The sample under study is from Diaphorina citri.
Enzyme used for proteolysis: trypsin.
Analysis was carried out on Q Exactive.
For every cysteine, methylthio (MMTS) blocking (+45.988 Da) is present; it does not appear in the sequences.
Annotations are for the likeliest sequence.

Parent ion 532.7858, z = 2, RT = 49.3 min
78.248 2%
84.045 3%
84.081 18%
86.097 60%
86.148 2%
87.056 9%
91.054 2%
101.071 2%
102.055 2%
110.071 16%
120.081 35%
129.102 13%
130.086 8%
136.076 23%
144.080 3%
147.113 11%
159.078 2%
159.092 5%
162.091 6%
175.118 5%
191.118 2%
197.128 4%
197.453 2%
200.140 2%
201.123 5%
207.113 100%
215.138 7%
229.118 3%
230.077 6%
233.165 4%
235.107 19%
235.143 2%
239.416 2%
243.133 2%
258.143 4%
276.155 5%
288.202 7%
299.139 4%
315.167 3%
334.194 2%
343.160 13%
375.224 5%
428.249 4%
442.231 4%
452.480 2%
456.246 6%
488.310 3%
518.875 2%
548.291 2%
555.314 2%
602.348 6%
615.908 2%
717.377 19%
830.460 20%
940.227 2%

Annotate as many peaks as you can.
147.113 -> y1 +K | 276.155 -> y2 +E | 375.224 -> y3 +V | 488.310 -> y4 +L | 602.348 -> y5 +N | 717.377 -> y6 +D | 830.460 -> y7 +I | 235.107 -> b2 +SF | 129.102 -> y1-H2O | 130.086 -> y1-NH3 | 258.143 -> y2-H2O | 207.113 -> a2 | 201.123 -> internal-ID-CO | 229.118 -> internal-ID | 230.077 -> internal-DN | 343.160 -> internal-IDN | 442.231 -> internal-DNLV | 456.246 -> internal-IDNL | 84.045 -> immonium E-H2O | 84.081 -> immonium K-NH3 | 86.097 -> immonium L/I | 87.056 -> immonium N | 102.055 -> immonium E | 120.081 -> immonium F

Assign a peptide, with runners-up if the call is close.
1. SFIDNLVEK, 99%

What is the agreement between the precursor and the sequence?
Theory gives m/z 532.7848; the error is then +1.9 ppm.

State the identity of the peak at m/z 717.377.
m/z 717.377 is labelled y6, which refers to the last 6 residues (DNLVEK), charge 1+.

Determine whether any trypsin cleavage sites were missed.
The peptide contains none.

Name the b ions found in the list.
b2.